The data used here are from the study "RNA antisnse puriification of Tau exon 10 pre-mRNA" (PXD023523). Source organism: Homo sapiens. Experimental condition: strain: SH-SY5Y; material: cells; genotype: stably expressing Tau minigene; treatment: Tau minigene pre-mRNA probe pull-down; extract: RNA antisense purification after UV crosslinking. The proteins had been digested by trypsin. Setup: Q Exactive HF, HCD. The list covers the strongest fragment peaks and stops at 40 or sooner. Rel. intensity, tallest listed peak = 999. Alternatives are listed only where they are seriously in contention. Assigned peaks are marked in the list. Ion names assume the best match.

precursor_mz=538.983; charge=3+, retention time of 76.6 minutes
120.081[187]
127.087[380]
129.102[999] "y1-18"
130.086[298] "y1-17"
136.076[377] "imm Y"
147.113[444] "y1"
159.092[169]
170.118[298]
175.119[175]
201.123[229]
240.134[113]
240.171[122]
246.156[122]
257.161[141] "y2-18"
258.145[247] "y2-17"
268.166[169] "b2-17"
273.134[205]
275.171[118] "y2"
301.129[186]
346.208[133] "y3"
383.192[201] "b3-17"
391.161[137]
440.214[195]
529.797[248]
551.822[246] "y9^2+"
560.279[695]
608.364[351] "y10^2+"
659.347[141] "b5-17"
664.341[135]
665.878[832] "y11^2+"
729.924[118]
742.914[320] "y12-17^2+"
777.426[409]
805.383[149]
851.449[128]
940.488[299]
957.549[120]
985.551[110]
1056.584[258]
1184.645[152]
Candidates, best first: {"LK[Carbamyl]DLYIRPNIAQK": "45%", "[Carbamyl]-LKDLYIRPNIAQK": "35%", "something unlisted": "20%"}
Protein's organism: Homo sapiens